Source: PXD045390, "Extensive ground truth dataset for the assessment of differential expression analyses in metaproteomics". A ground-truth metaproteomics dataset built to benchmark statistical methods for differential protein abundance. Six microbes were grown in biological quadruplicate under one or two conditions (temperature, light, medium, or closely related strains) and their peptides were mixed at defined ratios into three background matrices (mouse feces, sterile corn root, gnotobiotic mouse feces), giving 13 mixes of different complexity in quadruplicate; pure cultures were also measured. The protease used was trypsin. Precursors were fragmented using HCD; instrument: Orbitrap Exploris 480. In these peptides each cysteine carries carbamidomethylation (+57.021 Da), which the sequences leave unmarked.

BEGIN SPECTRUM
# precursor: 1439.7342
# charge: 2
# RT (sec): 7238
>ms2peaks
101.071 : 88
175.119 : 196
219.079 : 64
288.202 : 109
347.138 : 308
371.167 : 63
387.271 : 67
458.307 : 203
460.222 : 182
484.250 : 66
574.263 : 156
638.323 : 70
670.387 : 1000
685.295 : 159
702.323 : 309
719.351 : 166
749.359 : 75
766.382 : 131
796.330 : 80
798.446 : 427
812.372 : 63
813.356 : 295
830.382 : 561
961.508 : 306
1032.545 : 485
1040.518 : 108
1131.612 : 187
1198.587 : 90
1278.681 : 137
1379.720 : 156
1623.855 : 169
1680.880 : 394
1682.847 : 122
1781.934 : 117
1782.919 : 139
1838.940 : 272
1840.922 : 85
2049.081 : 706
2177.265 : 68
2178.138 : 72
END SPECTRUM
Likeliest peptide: M[Oxidation]AQLNQQPLGTGPFTFVAYQPDAVIR, probability 99%
Mods: oxidation on M1; Calculated monoisotopic mass: 2877.4483 Da; Mass error: +1.9 ppm; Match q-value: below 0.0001
Annotation: 101.071 [immonium Q], 175.119 [y1], 219.079 [b2], 288.202 [y2], 347.138 [b3], 371.167 [int NQQ], 387.271 [y3], 458.307 [y4], 460.222 [b4], 484.250 [int QLNQ], 574.263 [b5], 638.323 [b6-CH4SO], 670.387 [y6], 685.295 [b6-NH3], 702.323 [b6], 766.382 [b7-CH4SO], 798.446 [y7], 812.372 [b7-H2O], 813.356 [b7-NH3], 830.382 [b7], 961.508 [y8], 1032.545 [y9], 1040.518 [b9], 1131.612 [y10], 1198.587 [b11], 1278.681 [y11], 1379.720 [y12], 1623.855 [y14], 1680.880 [y15], 1781.934 [y16], 1782.919 [b17-CH4SO], 1838.940 [y17], 2049.081 [y19]